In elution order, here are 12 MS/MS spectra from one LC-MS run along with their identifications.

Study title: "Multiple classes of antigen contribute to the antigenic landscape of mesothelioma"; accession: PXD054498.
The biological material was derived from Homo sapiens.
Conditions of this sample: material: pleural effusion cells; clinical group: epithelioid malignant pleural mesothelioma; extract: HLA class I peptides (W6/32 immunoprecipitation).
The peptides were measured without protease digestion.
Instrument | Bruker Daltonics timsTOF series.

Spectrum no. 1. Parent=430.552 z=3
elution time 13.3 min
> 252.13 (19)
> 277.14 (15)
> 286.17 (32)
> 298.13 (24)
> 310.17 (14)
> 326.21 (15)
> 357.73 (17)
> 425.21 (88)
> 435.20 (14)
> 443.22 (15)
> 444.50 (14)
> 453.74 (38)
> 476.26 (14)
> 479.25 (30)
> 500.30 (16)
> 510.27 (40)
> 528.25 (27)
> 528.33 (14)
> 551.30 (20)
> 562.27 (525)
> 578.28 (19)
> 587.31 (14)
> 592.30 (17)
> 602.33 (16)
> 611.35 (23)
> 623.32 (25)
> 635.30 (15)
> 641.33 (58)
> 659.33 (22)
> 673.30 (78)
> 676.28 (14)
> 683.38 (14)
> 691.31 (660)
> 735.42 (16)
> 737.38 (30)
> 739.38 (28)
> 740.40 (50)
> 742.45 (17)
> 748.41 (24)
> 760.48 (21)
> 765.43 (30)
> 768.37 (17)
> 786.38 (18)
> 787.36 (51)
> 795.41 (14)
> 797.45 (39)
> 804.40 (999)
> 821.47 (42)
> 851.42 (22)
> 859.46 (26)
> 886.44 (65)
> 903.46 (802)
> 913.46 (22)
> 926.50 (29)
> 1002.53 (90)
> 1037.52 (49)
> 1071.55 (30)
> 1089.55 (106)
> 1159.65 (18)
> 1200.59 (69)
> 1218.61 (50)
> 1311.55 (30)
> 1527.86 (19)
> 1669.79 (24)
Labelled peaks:
425.21 → y3+ +RSY
562.27 → y4+ +H
691.31 → y5+ +E
804.40 → y6+ +L
903.46 → y7+ +V
1002.53 → y8+ +V
1089.55 → y9+ +S
1218.61 → y10+ +E
673.30 → y5-H2O+
786.38 → y6-H2O+
787.36 → y6-NH3+
886.44 → y7-NH3+
1071.55 → y9-H2O+
1200.59 → y10-H2O+
286.17 → internal SVV
479.25 → internal VLEH
Ranking:
* AESVVLEHRSY (very high)
Calculated monoisotopic mass: 1288.6412 Da
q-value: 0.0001
Source protein: Chitinase domain-containing protein 1 (CHID1, Q9BWS9)
Protein's organism: Homo sapiens
Residues the ladder does not order: R9-Y11

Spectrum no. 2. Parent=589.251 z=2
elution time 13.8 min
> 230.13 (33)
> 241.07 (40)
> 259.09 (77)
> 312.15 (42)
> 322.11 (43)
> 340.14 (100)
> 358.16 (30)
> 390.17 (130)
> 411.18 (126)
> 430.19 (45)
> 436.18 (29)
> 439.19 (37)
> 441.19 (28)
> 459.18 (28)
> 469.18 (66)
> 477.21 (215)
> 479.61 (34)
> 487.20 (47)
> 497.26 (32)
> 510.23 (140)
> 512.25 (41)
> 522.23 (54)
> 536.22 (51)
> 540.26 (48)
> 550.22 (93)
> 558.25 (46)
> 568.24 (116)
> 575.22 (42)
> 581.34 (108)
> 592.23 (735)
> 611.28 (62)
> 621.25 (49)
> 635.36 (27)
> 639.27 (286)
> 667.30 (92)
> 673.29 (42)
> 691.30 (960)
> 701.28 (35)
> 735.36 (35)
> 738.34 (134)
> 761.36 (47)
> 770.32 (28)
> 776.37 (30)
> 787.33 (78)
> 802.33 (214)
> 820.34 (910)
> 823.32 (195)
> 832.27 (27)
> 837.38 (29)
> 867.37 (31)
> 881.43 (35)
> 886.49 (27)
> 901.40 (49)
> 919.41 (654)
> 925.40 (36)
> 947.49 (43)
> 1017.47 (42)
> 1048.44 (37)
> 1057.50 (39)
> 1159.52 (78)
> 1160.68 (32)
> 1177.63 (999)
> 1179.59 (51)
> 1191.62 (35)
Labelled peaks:
390.17 → y3+ +HAY
477.21 → y4+ +S
592.23 → y5+ +D
691.30 → y6+ +V
820.34 → y7+ +E
919.41 → y8+ +V
1048.44 → y9+ +E
259.09 → b2+ +EE
358.16 → b3+ +V
487.20 → b4+ +E
701.28 → b6+ +VD
925.40 → b8+ +SH
673.29 → y6-H2O+
802.33 → y7-H2O+
901.40 → y8-H2O+
469.18 → b4-H2O+
770.32 → b7-H2O+
439.19 → internal VDSH
Ranking:
* EEVEVDSHAY (very high)
Calculated monoisotopic mass: 1176.4935 Da
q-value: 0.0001
Source protein: Plexin domain-containing protein 2 (PLXDC2, Q6UX71)
Protein's organism: Homo sapiens
Residues the ladder does not order: A9-Y10

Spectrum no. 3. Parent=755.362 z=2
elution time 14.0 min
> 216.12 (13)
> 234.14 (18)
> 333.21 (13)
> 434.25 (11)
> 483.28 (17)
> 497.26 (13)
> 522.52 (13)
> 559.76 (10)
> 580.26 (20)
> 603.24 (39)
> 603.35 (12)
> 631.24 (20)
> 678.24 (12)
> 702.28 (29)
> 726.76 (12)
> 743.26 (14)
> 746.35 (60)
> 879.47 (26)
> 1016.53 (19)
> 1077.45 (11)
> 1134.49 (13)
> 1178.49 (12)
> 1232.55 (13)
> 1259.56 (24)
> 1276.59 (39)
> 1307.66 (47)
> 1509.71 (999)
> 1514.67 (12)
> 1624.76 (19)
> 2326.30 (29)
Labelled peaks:
234.14 → y2+ +KS
333.21 → y3+ +V
434.25 → y4+ +T
879.47 → y9+
1016.53 → y10+ +H
1307.66 → y13+ +GSF
631.24 → b6+
702.28 → b7+ +A
1276.59 → b13+
580.26 → b12-H2O++
603.24 → a6+
746.35 → parent-H2O++
1509.71 → parent+
Ranking:
* SDGSFHASSSLTVKS (very high)
Calculated monoisotopic mass: 1508.7107 Da
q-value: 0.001
Source protein: IgG receptor FcRn large subunit p51 (FCGRT, P55899)
Protein's organism: Homo sapiens
Residues the ladder does not order: S1-D2, G3-F5, S8-L11, K14-S15

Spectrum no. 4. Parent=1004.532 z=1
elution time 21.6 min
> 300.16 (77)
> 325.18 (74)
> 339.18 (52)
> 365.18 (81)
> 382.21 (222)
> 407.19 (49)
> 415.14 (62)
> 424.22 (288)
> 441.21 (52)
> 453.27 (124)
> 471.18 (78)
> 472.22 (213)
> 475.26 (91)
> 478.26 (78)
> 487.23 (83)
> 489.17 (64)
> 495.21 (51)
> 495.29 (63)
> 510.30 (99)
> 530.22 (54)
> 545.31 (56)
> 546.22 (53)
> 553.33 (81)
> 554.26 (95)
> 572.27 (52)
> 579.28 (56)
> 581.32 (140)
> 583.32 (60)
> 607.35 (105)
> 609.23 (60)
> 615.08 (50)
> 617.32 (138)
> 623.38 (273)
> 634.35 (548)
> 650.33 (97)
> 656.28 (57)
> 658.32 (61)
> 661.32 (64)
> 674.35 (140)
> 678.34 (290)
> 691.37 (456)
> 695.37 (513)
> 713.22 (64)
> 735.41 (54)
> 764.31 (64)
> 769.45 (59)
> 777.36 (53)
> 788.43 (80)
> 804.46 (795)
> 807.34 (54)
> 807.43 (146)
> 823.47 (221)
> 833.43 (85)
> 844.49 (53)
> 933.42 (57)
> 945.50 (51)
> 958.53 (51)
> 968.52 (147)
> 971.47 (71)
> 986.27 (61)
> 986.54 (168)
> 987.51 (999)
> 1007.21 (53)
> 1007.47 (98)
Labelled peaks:
424.22 → y3+ +NKY
634.35 → y5+ +PL
691.37 → y6+ +G
804.46 → y7+ +L
581.32 → b6+
695.37 → b7+ +N
823.47 → b8+ +K
617.32 → y5-NH3+
674.35 → y6-NH3+
678.34 → b7-NH3+
553.33 → a6+
986.54 → parent-H2O+
987.51 → parent-NH3+
300.16 → internal ELG
325.18 → internal PLN
382.21 → internal GPLN
453.27 → internal PLNK
Ranking:
* AELGPLNKY (very high)
Calculated monoisotopic mass: 1003.5338 Da
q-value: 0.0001
Source protein: Tyrosine-protein kinase SYK (SYK, P43405)
Protein's organism: Homo sapiens
Residues the ladder does not order: A1-E2, P5-L6

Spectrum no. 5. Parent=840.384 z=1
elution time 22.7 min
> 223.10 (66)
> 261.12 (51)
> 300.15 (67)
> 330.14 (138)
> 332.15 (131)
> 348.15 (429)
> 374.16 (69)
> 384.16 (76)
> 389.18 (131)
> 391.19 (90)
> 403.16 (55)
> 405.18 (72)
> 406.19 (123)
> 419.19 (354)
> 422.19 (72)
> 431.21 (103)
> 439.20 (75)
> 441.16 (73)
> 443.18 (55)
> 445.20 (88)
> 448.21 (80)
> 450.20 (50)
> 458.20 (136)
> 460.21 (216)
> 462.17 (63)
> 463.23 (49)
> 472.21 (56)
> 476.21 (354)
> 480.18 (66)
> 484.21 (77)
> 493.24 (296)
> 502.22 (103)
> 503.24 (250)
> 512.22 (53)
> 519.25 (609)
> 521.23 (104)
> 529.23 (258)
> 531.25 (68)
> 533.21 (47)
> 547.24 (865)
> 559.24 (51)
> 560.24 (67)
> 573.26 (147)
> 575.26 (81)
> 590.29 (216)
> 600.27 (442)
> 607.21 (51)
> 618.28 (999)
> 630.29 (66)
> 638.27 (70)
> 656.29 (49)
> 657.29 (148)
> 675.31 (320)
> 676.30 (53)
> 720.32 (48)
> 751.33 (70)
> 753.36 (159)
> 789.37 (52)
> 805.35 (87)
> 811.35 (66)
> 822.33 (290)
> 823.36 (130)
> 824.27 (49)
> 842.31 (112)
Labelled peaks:
223.10 → y2+ +GF
422.19 → y5+ +GAA
493.24 → y6+ +A
656.29 → y7+ +Y
753.36 → y8+ +P
348.15 → b3+ +SPY
419.19 → b4+ +A
476.21 → b5+ +G
547.24 → b6+ +A
618.28 → b7+ +A
675.31 → b8+ +G
458.20 → b5-H2O+
529.23 → b6-H2O+
600.27 → b7-H2O+
657.29 → b8-H2O+
391.19 → a4+
448.21 → a5+
519.25 → a6+
590.29 → a7+
823.36 → parent-NH3+
261.12 → internal PY
332.15 → internal PYA
389.18 → internal PYAG
460.21 → internal PYAGA
531.25 → internal PYAGAA
676.30 → b8+ iso1
Ranking:
* SPYAGAAGF (very high)
Calculated monoisotopic mass: 839.3814 Da
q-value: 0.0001
Source protein: Polypyrimidine tract-binding protein 3 (PTBP3, O95758)
Protein's organism: Homo sapiens
Residues the ladder does not order: none

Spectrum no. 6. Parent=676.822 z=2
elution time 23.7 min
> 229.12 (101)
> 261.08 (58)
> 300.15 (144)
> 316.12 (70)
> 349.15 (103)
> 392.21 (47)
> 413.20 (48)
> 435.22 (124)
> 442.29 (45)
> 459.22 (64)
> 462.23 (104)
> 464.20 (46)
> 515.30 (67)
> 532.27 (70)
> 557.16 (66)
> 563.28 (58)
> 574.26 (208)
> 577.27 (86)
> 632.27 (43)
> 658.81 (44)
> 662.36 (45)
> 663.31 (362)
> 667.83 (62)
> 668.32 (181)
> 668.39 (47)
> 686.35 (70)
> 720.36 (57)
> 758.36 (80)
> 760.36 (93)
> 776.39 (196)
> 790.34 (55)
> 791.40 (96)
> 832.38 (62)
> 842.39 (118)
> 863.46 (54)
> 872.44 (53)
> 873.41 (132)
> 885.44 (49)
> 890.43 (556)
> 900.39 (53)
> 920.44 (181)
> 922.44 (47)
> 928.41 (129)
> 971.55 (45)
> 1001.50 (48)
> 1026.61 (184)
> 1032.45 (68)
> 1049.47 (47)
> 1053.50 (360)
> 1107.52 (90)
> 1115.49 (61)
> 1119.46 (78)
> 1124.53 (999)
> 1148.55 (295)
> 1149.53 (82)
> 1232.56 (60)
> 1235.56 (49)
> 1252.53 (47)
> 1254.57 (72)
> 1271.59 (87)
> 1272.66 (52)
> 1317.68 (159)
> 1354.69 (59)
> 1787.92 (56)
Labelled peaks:
663.31 → y5+
776.39 → y6+ +I
890.43 → y7+ +N
1053.50 → y8+ +Y
1124.53 → y9+ +A
229.12 → b2+ +VE
300.15 → b3+ +A
577.27 → b5+ +YN
1148.55 → b10+
316.12 → y2-H2O+
758.36 → y6-H2O+
872.44 → y7-H2O+
873.41 → y7-NH3+
1107.52 → y9-NH3+
1235.56 → y10-H2O+
1001.50 → b9-H2O+
667.83 → parent-H2O++
668.32 → parent-NH3++
349.15 → internal AYN
459.22 → internal KSNE
462.23 → internal AYNI
Ranking:
* VEAYNIKSNEW (very high)
Calculated monoisotopic mass: 1351.6408 Da
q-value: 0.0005
Source protein: Kelch-like protein 2 (KLHL2, O95198)
Protein's organism: Homo sapiens
Residues the ladder does not order: V1-E2, K7-E10

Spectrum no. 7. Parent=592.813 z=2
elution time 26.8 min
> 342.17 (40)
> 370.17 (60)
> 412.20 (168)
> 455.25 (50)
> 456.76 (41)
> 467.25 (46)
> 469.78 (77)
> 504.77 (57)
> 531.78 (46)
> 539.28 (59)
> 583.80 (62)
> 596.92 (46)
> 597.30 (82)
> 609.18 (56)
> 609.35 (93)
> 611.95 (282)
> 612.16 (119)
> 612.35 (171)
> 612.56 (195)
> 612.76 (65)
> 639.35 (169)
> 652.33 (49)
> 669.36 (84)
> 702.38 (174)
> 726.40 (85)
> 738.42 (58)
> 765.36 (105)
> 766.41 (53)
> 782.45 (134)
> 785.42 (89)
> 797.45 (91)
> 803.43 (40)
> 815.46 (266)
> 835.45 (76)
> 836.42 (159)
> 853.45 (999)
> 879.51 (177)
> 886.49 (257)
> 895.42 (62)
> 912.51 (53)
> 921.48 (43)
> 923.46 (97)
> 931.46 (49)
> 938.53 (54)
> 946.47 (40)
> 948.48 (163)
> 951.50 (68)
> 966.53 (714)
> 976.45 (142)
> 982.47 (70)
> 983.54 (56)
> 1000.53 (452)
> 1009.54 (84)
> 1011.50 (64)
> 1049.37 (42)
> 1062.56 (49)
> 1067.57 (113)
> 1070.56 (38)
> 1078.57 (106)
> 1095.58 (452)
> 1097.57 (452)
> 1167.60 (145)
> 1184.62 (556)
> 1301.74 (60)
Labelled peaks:
702.38 → y6+
815.46 → y7+ +L
886.49 → y8+ +A
1000.53 → y9+ +N
1097.57 → y10+ +P
370.17 → b4+
639.35 → b6+ +LR
738.42 → b7+ +V
853.45 → b8+ +D
966.53 → b9+ +I
1095.58 → b10+ +E
797.45 → y7-H2O+
835.45 → b8-H2O+
836.42 → b8-NH3+
539.28 → b10-H2O++
938.53 → a9+
1067.57 → a10+
583.80 → parent-H2O++
1184.62 → parent+
Ranking:
* SPNALRVDIEA (very high)
Calculated monoisotopic mass: 1183.6197 Da
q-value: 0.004
Source protein: Sialoadhesin (SIGLEC1, Q9BZZ2)
Protein's organism: Homo sapiens
Residues the ladder does not order: none

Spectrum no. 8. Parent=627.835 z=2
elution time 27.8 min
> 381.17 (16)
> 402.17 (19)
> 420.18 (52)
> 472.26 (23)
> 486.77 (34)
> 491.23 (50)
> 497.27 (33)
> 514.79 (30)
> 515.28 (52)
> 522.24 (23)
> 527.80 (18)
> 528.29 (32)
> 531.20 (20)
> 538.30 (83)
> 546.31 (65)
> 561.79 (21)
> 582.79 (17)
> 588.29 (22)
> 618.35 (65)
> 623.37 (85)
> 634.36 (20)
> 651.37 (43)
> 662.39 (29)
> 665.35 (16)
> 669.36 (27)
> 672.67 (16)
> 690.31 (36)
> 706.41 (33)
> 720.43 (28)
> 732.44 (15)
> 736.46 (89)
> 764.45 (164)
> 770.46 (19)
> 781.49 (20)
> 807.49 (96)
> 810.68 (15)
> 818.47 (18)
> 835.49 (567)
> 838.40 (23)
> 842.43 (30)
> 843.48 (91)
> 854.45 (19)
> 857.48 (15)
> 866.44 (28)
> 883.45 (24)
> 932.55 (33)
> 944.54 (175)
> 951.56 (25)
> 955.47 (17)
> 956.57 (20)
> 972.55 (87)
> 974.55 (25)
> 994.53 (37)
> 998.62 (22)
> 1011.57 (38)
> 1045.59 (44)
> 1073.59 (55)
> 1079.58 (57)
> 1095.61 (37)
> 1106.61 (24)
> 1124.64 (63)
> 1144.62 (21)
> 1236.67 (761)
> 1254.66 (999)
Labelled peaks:
420.18 → y3+ +HTY
491.23 → y4+ +A
854.45 → y7+ +HLL
538.30 → b4+
651.37 → b5+ +L
764.45 → b6+ +L
835.49 → b7+ +A
972.55 → b8+ +H
486.77 → b8++
1073.59 → b9+ +T
402.17 → y3-H2O+
634.36 → b5-NH3+
818.47 → b7-NH3+
528.29 → b9-H2O++
623.37 → a5+
736.46 → a6+
807.49 → a7+
944.54 → a8+
1045.59 → a9+
1254.66 → parent+
Ranking:
* RFPHLLAHTY (very high)
Calculated monoisotopic mass: 1253.6669 Da
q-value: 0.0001
Source protein: Serine/threonine-protein kinase/endoribonuclease IRE1 (ERN1, O75460)
Protein's organism: Homo sapiens
Residues the ladder does not order: R1-P3

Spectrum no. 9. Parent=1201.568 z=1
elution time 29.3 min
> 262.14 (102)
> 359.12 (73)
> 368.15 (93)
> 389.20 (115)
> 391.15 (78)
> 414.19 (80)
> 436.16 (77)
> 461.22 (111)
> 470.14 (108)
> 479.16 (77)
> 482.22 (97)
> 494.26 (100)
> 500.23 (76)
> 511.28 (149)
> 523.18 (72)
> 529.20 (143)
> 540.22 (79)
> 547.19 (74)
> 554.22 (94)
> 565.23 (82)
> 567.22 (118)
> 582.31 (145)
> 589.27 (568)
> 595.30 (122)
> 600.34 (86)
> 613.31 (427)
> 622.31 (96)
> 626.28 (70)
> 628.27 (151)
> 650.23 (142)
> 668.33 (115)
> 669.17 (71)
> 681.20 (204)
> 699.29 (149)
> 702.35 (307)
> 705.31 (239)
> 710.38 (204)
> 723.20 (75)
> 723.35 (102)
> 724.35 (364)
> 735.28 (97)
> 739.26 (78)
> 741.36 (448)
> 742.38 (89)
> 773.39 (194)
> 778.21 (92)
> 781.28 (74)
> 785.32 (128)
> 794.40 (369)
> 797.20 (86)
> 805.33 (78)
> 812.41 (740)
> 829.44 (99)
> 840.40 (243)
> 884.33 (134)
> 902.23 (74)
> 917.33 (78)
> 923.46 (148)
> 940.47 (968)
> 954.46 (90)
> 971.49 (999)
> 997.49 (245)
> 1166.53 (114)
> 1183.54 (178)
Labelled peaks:
461.22 → y4+
589.27 → y5+ +Q
702.35 → y6+ +I
773.39 → y7+ +A
971.49 → y9+ +PT
500.23 → b5+
613.31 → b6+ +I
812.41 → b8+ +QA
940.47 → b9+ +Q
997.49 → b10+ +G
954.46 → y9-NH3+
482.22 → b5-H2O+
595.30 → b6-H2O+
723.35 → b7-H2O+
724.35 → b7-NH3+
794.40 → b8-H2O+
511.28 → internal PTAIQ
582.31 → internal PTAIQA
Ranking:
* TEPTAIQAQGW (very high)
Calculated monoisotopic mass: 1200.5775 Da
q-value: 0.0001
Source protein: Probable ATP-dependent RNA helicase DDX5 (DDX5, P17844)
Protein's organism: Homo sapiens
Residues the ladder does not order: T1-E2, P3-T4

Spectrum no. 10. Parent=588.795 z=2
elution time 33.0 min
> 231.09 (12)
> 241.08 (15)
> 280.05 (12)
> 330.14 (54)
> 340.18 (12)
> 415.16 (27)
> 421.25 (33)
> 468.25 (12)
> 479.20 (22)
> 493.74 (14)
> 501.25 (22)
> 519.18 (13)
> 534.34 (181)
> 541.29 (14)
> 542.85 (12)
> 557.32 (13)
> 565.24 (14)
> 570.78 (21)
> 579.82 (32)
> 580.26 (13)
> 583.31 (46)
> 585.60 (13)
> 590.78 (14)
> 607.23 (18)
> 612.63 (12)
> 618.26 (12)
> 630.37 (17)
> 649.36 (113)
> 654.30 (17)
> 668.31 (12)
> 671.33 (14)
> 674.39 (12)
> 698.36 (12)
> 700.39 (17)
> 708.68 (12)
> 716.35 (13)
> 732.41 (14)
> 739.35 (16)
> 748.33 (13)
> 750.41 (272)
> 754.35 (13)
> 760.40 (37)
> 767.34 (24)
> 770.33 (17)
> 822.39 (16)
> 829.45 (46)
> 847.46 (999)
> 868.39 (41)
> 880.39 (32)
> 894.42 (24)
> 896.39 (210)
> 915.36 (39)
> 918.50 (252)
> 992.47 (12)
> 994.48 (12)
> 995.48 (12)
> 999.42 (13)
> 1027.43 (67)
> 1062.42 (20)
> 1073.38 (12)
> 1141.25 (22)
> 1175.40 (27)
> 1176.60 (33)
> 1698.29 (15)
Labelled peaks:
421.25 → y3+ +RVF
534.34 → y4+ +L
649.36 → y5+ +D
750.41 → y6+ +T
847.46 → y7+ +P
918.50 → y8+ +A
829.45 → y7-H2O+
241.08 → b2-H2O+
894.42 → b8-H2O+
994.48 → b9-NH3+
583.31 → internal PTDLR
995.48 → b9-NH3+ iso1
Ranking:
* EEAPTDLRVF (very high)
Calculated monoisotopic mass: 1175.5823 Da
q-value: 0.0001
Source protein: BSD domain-containing protein 1 (BSDC1, Q9NW68)
Protein's organism: Homo sapiens
Residues the ladder does not order: R8-F10
Probable second peptide in the scan: NFDRFSEMM [z=2] - b6+ 767.34, b7+ 896.39, y7+ 915.36, b8+ 1027.43, y8+ 1062.42

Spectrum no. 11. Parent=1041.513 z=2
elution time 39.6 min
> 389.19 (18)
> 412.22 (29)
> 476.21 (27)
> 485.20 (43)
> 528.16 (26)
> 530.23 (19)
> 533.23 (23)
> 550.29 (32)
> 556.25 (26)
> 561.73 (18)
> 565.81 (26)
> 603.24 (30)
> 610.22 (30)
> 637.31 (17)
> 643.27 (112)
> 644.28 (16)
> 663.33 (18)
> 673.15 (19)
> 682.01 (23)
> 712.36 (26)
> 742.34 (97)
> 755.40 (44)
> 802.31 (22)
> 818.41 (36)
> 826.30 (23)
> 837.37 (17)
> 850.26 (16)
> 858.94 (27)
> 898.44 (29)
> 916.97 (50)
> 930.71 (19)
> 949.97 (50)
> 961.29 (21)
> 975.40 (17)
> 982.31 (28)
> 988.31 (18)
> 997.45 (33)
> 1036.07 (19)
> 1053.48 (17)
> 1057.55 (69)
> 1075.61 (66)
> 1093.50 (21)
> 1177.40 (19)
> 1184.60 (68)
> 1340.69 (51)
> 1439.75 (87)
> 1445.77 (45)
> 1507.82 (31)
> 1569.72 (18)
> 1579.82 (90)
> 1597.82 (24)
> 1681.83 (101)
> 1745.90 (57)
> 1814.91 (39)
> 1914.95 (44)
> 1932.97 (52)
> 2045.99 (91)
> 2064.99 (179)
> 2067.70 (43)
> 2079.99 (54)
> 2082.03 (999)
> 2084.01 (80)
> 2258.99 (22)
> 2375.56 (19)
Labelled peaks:
485.20 → y4+
556.25 → y5+ +A
643.27 → y6+ +S
742.34 → y7+ +V
898.44 → y9+ +GV
1184.60 → b11+
1340.69 → b13+ +GV
1439.75 → b14+ +V
1597.82 → b16+ +SA
1932.97 → b19+ +FST
755.40 → b15-NH3++
1579.82 → b16-H2O+
1814.91 → b18-NH3+
1914.95 → b19-H2O+
2082.03 → parent+
Ranking:
* LAENGRLSNTQGVVSAFSTM (high)
Calculated monoisotopic mass: 2081.0212 Da
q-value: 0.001
Source protein: ATP synthase peripheral stalk subunit OSCP, mitochondrial (ATP5PO, P48047)
Protein's organism: Homo sapiens
Residues the ladder does not order: L1-Q11, G12-V13, F17-T19

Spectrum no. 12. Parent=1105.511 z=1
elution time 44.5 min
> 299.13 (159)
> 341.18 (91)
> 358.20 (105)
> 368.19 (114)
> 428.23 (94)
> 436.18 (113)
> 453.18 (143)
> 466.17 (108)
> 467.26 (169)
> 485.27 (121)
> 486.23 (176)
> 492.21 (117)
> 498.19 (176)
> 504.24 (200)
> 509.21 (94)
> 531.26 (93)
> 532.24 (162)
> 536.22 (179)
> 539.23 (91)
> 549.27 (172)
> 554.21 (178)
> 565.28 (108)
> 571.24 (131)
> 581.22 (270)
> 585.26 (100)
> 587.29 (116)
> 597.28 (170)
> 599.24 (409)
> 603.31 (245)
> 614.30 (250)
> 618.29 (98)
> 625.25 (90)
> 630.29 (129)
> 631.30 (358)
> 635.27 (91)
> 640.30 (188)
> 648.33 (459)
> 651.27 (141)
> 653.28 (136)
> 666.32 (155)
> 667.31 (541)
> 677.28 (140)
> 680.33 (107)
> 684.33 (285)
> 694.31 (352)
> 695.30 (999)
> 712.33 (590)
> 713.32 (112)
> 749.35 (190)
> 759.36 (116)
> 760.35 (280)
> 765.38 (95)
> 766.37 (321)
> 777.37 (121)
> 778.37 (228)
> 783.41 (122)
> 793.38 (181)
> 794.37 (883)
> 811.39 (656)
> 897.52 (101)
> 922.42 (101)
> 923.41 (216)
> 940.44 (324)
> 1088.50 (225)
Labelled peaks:
498.19 → b4+
599.24 → b5+ +T
712.33 → b6+ +L
811.39 → b7+ +V
940.44 → b8+ +E
581.22 → b5-H2O+
694.31 → b6-H2O+
695.30 → b6-NH3+
793.38 → b7-H2O+
794.37 → b7-NH3+
922.42 → b8-H2O+
923.41 → b8-NH3+
299.13 → a2+
571.24 → a5+
684.33 → a6+
783.41 → a7+
1088.50 → parent-NH3+
436.18 → internal YGNT
713.32 → b6+ iso1
Ranking:
* YYGNTLVEF (very high)
Calculated monoisotopic mass: 1104.5128 Da
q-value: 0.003
Source protein: Olfactomedin-like protein 2B (OLFML2B, Q68BL8)
Protein's organism: Homo sapiens
Residues the ladder does not order: Y1-N4